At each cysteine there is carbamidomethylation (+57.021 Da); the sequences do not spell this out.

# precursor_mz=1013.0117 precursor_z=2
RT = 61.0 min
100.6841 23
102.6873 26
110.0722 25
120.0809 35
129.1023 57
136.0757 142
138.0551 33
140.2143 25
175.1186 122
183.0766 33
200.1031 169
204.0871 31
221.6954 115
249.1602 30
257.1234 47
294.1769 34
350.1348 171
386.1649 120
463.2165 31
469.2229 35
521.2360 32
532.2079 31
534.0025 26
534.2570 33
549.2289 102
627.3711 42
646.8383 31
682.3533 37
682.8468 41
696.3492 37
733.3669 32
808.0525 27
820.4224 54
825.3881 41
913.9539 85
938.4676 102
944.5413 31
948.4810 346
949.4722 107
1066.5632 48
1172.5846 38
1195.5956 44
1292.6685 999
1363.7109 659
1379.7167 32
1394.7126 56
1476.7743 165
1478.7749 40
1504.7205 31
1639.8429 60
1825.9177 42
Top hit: AQGEYIAPEKIENIYMR
Assignment confidence: 99%
Formula: C90H141N23O28S; Calculated monoisotopic mass: 2024.0037 Da; Mass error: +2.5 ppm; Source protein: Long-chain-fatty-acid--CoA ligase 1 (ACSL1, P33121); Position in protein: 563-579; Stretches of unproven order: A1-Q2, N13-I14, Y15-M16
Assigned peaks:
136.0757 imm. Y
175.1186 y1
183.0766 b2-NH3
200.1031 b2
257.1234 b3
350.1348 int GEY
386.1649 b4
463.2165 int GEYI
469.2229 y3
521.2360 a5
532.2079 b5-NH3
549.2289 b5
646.8383 y10²⁺
682.3533 y11²⁺
696.3492 y5
820.4224 y13²⁺
825.3881 y6
938.4676 y7
1066.5632 y8
1195.5956 y9
1292.6685 y10
1363.7109 y11
1476.7743 y12
1639.8429 y13
1825.9177 y15

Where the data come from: The sample comes from Homo sapiens. Sample details: material: liver tissue; method: LC-MS/MS, Q Exactive HF. Fragmentation used: HCD.